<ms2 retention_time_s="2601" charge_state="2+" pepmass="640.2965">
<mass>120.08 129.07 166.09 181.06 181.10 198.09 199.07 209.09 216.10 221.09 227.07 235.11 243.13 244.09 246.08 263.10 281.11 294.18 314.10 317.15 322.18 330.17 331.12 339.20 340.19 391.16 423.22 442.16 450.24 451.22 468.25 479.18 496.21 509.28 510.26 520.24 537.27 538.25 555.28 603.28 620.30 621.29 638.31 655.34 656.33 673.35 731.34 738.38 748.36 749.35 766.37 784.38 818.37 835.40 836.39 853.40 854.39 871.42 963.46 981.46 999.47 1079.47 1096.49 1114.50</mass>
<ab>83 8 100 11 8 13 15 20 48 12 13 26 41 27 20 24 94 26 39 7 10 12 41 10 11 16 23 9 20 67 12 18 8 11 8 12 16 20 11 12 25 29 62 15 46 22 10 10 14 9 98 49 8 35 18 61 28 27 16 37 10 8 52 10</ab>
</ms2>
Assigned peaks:
120.08,imm F
166.09,y1
198.09,internal QS-H2O
209.09,b2-NH3
216.10,internal QS
243.13,internal LE
244.09,internal QD
263.10,y2-H2O
281.11,y2
317.15,internal STQ
322.18,b3-NH3
330.17,internal LES
331.12,internal SQD
339.20,b3
340.19,internal PLE
391.16,y3-H2O
450.24,b4-H2O
451.22,b4-NH3
468.25,b4
479.18,y4-NH3
537.27,b5-H2O
538.25,b5-NH3
555.28,b5
638.31,b6-H2O
656.33,b6
766.37,b7-H2O
784.38,b7
853.40,b8-H2O
854.39,b8-NH3
871.42,b8
981.46,b9-H2O
999.47,b9
1096.49,b10-H2O
1114.50,b10
Possible sequences:
1. QPLESTQSQDF - high, 99%
Modifications: none
Formula: C54H82N14O22
Theoretical neutral mass: 1278.5728 Da
Error: +4.4 ppm
Intensity explained: 71%
Backbone bonds with an ion: 8 of 10
Taxon: Homo sapiens
Order not fixed by the main ion series: Q1-L3

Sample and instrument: In terms of species, the sample is from Homo sapiens. The sample: strain: C1R.B*35:01; material: B-lymphoblastoid cells; genotype: transfected with HLA-B*35:01; treatment: uninfected; extract: HLA class I peptides immunopurified with W6/32 antibody; fraction: pool 2. No digest: the peptides were measured without adding a protease. Instrument of acquisition: Q Exactive.